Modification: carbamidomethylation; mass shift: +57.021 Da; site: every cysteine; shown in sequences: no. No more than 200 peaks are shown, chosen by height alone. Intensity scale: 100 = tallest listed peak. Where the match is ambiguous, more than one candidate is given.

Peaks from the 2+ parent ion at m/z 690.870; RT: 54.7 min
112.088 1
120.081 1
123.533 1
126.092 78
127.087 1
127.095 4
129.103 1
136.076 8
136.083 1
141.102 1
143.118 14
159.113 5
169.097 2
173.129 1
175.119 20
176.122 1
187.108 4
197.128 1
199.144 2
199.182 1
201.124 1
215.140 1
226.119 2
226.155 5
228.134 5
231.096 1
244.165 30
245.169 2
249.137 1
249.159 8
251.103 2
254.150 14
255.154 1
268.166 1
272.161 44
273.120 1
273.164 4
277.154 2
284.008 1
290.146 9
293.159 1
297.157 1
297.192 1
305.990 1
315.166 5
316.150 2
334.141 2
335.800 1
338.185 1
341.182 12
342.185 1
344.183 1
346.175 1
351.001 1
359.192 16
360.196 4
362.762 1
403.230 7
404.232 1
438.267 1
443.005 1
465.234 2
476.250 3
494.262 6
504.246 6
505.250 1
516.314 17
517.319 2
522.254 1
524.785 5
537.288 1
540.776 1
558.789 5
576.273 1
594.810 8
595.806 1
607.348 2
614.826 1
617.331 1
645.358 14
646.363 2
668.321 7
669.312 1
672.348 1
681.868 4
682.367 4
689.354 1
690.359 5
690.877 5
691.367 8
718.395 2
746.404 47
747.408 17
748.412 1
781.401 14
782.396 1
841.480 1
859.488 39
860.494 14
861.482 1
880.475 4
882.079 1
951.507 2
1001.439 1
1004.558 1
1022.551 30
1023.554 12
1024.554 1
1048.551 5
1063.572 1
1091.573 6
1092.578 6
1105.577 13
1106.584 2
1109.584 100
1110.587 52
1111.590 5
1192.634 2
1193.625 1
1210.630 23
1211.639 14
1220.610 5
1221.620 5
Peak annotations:
  175.12 y1
  290.15 y2
  403.23 y3
  516.31 y4
  645.36 y5
  746.40 y6
  859.49 y7
  1022.55 y8
  1109.58 y9
  1210.63 y10
  272.16 b2
  359.19 b3
  522.25 b4
  273.12 y2-NH3
  841.48 y7-H2O
  1091.57 y9-H2O
  254.15 b2-H2O
  341.18 b3-H2O
  504.25 b4-H2O
  617.33 b5-H2O
  594.81 b10-H2O^2
  143.12 a1
  244.17 a2
  494.26 a4
  681.87 precursor-H2O^2
  690.88 precursor^2
  197.13 internal LT-H2O
  215.14 internal LT
  231.10 internal TE
  249.16 internal YL-CO
  251.10 internal SY
  277.15 internal YL
  344.18 internal LTE
  465.23 internal TSYL
  112.09 imm. R-NH3
  126.09 imm. K(ac)-NH3
  136.08 imm. Y
  127.10 imm. K(ac)-NH3 13C
  176.12 y1 13C
  245.17 a2 13C
  255.15 b2-H2O 13C
  273.16 b2 13C
  342.19 b3-H2O 13C
  360.20 b3 13C
  404.23 y3 13C
  505.25 b4-H2O 13C
  517.32 y4 13C
  646.36 y5 13C
  682.37 precursor-H2O^2 13C
  747.41 y6 13C
  748.41 y6 13C2
  860.49 y7 13C
  1023.55 y8 13C
  1024.55 y8 13C2
  1092.58 y9-H2O 13C
  1110.59 y9 13C
  1111.59 y9 13C2
  1211.64 y10 13C
Candidate: K[+42.0106]TSYLTELIDR (leaning, 75%); else [+42.0106]-KTSYLTELIDR (doubtful, 25%)

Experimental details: The biological source of the sample is Homo sapiens. Digestion: trypsin. Fragmentation was done with HCD.